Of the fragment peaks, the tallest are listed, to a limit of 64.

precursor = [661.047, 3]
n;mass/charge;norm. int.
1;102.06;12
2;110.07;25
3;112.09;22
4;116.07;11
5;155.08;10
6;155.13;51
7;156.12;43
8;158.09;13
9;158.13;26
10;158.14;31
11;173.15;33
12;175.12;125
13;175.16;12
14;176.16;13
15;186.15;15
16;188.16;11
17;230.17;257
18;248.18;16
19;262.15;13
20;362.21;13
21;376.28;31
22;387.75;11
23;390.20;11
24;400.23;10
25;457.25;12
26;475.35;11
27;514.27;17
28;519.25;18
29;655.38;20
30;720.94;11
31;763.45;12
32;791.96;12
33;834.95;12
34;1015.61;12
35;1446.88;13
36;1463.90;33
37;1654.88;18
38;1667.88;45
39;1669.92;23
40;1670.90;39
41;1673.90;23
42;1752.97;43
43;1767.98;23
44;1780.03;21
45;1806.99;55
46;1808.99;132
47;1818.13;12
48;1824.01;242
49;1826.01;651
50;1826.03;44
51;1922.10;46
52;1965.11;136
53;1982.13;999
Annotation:
230.17 intact tag
175.12 y1
112.09 immonium R-NH3
519.25 b2
514.27 y6
362.21 a1
158.09 y1-NH3
457.25 y5
102.06 immonium E
390.20 b1
400.23 y4
Peptide call: [TMT6plex]-C[Carbamidomethyl]ESK[TMT6plex]K[TMT6plex]FGGPGAR
Confidence: very likely
Runners-up: none found
Explained intensity: 14%; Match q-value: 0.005; Protein: Small ribosomal subunit protein uS9 (RPS16, P62249); Location: 127-138; Species: Homo sapiens

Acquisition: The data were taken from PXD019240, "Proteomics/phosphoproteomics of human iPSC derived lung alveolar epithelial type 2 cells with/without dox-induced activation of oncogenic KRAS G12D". The biological source of the sample is Homo sapiens. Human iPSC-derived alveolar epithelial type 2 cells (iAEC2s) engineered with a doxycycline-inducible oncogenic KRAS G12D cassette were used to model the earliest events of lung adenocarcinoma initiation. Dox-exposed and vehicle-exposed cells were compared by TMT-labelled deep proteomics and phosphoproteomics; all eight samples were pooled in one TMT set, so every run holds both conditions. Sample conditions: strain: iPSC line with NKX2-1 GFP and SFTPC tdTomato reporters; material: iPSC-derived alveolar epithelial type 2 cells; genotype: doxycycline-inducible KRAS G12D in AAVS1; extract: whole proteome; tmt mix: doxycycline vs vehicle. Peptides were produced with trypsin as the protease. Which instrument? Q Exactive HF-X. Charge deconvolution was applied to those fragments whose charge was readable.